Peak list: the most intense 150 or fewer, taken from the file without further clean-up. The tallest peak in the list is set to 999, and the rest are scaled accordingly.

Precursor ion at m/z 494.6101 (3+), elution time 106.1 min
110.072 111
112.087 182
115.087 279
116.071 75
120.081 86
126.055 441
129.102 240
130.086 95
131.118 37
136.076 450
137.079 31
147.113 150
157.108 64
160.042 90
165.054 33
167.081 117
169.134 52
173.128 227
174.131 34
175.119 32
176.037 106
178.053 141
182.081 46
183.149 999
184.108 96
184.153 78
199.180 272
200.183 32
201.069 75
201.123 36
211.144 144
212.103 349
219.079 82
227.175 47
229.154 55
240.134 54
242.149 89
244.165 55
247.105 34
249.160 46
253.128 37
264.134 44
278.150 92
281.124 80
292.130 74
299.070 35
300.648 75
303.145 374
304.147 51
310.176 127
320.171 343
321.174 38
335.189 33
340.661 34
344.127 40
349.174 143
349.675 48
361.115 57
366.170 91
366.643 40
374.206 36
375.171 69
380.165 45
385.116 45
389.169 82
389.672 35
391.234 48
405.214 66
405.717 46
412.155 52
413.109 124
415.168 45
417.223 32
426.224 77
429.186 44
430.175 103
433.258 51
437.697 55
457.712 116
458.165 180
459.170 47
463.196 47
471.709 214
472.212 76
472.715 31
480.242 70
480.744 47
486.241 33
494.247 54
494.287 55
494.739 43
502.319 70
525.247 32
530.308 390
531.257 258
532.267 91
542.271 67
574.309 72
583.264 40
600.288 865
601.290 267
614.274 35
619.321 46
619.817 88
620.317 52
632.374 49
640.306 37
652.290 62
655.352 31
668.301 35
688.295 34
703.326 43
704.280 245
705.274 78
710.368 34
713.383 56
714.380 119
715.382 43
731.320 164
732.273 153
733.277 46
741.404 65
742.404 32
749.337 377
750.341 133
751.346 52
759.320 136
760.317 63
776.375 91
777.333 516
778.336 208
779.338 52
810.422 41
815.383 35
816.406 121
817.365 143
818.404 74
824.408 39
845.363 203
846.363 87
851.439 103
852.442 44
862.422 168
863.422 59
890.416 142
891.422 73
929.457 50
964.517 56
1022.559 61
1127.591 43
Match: LLQYIHYQIYK (confidence 0.90)
PTMs: none | Monoisotopic mass: 1480.8078 Da | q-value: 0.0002 | Source protein: U1 SNP1-associating protein 1 (USA1, Q03714) | Protein's organism: Saccharomyces cerevisiae | Residues whose order the peaks leave open: Y7-I9
Ions assigned:
mz,ion
147.113,y1
310.176,y2
714.380,y5
851.439,y6
426.224,y6^2
964.517,y7
1127.591,y8
227.175,b2
129.102,y1-H2O
130.086,y1-NH3
619.817,y9-NH3^2
199.180,a2
110.072,imm(H)
136.076,imm(Y)
137.079,imm(Y) M+1
200.183,a2 M+1
620.317,y9-NH3^2 M+1
715.382,y5 M+1
852.442,y6 M+1

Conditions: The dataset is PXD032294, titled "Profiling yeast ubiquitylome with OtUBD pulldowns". The sample under study is from Saccharomyces cerevisiae. The study tests an affinity resin built from a high-affinity ubiquitin-binding domain (OtUBD) for enriching ubiquitylated proteins from budding yeast lysates. One experiment compares OtUBD resin with a control resin under native and denaturing lysis. A second compares OtUBD-enriched ubiquitylomes of wild-type yeast with E3 ligase deletion strains (bre1Δ, pib1Δ) by label-free quantitation. The sample: material: whole cell lysate, affinity pulldown eluate; medium: YPD; time: mid-exponential phase. Digestion enzyme: trypsin. Spectrometer: Q Exactive.